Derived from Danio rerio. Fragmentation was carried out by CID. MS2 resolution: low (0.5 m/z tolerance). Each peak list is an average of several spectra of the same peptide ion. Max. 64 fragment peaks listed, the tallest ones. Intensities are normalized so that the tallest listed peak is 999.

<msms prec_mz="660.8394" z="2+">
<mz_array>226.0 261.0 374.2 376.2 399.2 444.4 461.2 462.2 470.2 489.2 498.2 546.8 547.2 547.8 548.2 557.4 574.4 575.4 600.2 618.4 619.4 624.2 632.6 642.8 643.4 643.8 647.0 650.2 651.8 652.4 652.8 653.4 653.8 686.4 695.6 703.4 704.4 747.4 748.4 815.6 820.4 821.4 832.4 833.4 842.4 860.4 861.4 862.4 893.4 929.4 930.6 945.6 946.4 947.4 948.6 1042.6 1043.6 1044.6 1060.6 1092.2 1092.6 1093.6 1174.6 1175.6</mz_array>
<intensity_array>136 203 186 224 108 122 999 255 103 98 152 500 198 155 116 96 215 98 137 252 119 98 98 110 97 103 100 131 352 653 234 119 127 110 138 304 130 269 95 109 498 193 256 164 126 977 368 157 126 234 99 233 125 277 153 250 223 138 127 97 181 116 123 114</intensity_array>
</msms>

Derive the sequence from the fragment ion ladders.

The uncharged mass of the precursor at m/z 660.8394 (2+) is 1319.664 Da.

y ladder from the C-terminus, baseline water + proton = 19.018:
y(n) 374.2: +355.2 = an unassigned stretch
y(n) 461.2: +87.0 = S
y(n) 574.4: +113.2 = L/I
y(n) 703.4: +129.0 = E
y(n) 832.4: +129.0 = E
y(n) 945.6: +113.2 = L/I
y(n) 1092.6: +147.0 = tentatively F, or M(+15.99)
Gap from the last y ion to MH+: 228.1 = a mass that would fit D + L/I, or E + V, or M + P, or N + N

The b-ion series, read from the N-terminus, with a start of 1.007 (one proton):
b(n) 376.2: +375.2 = an unassigned stretch
b(n) 489.2: +113.0 = L/I
b(n) 618.4: +129.2 = E
b(n) 747.4: +129.0 = E
b(n) 860.4: +113.0 = L/I
b(n) 947.4: +87.0 = S
b(n) 1060.6: +113.2 = L/I
b(n) 1174.6: +114.0 = N
Whole peptide (MH+, less water) minus the last b ion: 128.1 = K/Q

Together the steps give <228.1><147.0>LEELSLN(K/Q), with each open stretch written as its mass. L is written for L/I.

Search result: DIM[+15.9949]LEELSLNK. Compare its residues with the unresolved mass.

The gap of 228.1 is DI, calculated 228.111.
The gap of 147.0 is M[+15.9949], calculated 147.035.
Its calculated mass is 1319.664 Da, and the precursor gives 1319.664.

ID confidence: confident, 99%
Fragment annotation: 374.2 y3 | 376.2 b3 | 461.2 y4 | 462.2 y4 iso1 | 489.2 b4 | 546.8 y9²⁺ | 574.4 y5 | 575.4 y5 iso1 | 600.2 b5-H2O | 618.4 b5 | 619.4 b5 iso1 | 651.8 p-H2O²⁺ | 686.4 y6-NH3 | 703.4 y6 | 704.4 y6 iso1 | 747.4 b6 | 748.4 b6 iso1 | 832.4 y7 | 833.4 y7 iso1 | 842.4 b7-H2O | 860.4 b7 | 861.4 b7 iso1 | 929.4 b8-H2O | 930.6 b8-H2O iso1 | 945.6 y8 | 946.4 y8 iso1 | 947.4 b8 | 948.6 b8 iso1 | 1042.6 b9-H2O | 1060.6 b9 | 1092.6 y9 | 1093.6 y9 iso1 | 1174.6 b10 | 1175.6 b10 iso1